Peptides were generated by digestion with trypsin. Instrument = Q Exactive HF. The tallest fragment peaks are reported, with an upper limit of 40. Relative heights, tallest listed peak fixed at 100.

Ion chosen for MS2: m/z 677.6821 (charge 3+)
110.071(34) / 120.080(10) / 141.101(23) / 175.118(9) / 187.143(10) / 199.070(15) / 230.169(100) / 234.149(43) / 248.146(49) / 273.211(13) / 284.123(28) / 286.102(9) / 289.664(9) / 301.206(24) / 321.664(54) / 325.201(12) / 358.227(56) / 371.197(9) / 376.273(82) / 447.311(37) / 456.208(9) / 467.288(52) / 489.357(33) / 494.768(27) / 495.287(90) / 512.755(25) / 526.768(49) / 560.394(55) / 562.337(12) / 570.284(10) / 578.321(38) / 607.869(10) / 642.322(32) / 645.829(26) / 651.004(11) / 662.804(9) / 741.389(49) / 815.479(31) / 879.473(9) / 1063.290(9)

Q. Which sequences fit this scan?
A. [TMT6plex]-AGHM[Oxidation]VPADQGDM[Oxidation]ALK[TMT6plex]
Reliability: 99%
Could also be: none in contention

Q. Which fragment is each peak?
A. 376.273 is y1 | 489.357 is y2 | 560.394 is y3 | 879.473 is y6 | 645.829 is y10++ | 301.206 is b1 | 358.227 is b2 | 495.287 is b3 | 248.146 is b3++ | 642.322 is b4 | 321.664 is b4++ | 741.389 is b5 | 371.197 is b5++ | 512.755 is b8++ | 662.804 is b11++ | 815.479 is y6-CH4SO | 578.321 is b4-CH4SO | 273.211 is a1 | 467.288 is a3 | 284.123 is int. PAD | 110.071 is imm H | 230.169 is tag ion

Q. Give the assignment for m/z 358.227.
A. Ion: b2. m/z: 358.227. Corresponds to the first 2 residues (AG), charge 1+.

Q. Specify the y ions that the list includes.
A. y1, y2, y3, y6 and y10.

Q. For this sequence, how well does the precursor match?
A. The computed m/z is 677.6850; the error is therefore -4.2 ppm.

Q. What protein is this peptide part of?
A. Retinoid-inducible serine carboxypeptidase (Scpep1, Q920A6, Rattus norvegicus), residues 429 to 443.